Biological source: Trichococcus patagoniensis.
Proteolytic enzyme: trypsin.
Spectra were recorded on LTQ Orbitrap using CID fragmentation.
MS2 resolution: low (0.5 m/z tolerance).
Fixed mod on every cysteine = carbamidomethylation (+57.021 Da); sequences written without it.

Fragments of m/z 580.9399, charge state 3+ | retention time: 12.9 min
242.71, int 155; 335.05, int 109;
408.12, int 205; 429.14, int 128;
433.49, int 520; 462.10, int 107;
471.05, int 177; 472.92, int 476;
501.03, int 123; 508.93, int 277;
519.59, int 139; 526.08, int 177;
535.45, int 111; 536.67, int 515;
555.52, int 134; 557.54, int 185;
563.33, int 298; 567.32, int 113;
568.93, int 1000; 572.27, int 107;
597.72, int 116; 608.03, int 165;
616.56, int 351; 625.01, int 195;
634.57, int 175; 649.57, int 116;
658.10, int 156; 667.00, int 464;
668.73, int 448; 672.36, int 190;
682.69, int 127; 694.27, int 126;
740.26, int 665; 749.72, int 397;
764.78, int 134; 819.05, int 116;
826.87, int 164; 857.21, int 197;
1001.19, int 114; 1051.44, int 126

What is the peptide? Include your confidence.
NQTEPVASGGQYTSSSK
Confidence: firm
Also possible: none close

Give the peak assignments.
mz,ion
408.12,y4
429.14,y8^2
433.49,b9-H2O^2
462.10,b10-H2O^2
471.05,b10^2
472.92,b4
501.03,y10^2
508.93,y5
526.08,b11-H2O^2
535.45,b11^2
536.67,y11^2
616.56,b12^2
634.57,y13^2
658.10,b13-H2O^2
667.00,b13^2
672.36,y6
740.26,b7
749.72,y15^2
857.21,y8
1001.19,y10

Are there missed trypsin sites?
No missed cleavages.

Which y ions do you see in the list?
y4, y5, y6, y8, y10, y11, y13 and y15.

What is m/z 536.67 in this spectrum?
mz=536.67; ion=y11^2; description=the last 11 residues (ASGGQYTSSSK), charge 2+

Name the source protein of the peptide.
ATP phosphoribosyltransferase regulatory subunit (C8U37_12037, A0A2T5IDA1), residues 248 to 264.